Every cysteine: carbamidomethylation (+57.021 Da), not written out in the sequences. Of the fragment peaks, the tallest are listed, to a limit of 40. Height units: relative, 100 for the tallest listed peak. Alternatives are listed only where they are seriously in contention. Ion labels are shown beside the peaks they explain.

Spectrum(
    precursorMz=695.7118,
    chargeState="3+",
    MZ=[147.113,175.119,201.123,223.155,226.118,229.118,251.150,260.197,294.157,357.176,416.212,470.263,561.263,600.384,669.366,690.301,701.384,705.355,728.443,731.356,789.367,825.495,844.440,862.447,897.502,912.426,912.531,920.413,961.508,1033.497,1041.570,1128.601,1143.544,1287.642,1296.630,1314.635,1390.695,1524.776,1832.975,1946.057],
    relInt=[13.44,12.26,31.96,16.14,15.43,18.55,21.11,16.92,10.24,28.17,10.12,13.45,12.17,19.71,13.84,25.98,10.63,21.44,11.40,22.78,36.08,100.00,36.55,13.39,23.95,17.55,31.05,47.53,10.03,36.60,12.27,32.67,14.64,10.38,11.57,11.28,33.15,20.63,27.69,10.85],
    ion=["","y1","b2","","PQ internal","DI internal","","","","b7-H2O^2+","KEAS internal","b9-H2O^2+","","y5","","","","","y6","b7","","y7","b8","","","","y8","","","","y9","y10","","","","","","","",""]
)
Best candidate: SLKEASDIISESPQALQLR 99%
Precursor mass error: +1.1 ppm
Cleavages seen: 10 of 18
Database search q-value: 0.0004
Protein's organism: Nematostella vectensis

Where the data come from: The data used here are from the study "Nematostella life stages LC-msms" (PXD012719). Sample species: Nematostella vectensis. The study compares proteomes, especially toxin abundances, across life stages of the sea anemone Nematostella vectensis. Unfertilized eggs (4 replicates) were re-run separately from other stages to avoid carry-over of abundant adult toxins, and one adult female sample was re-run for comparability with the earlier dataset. The digesting enzyme was trypsin. Acquired on Q Exactive. Where isotope peaks gave a fragment's charge, it was converted to its singly charged m/z.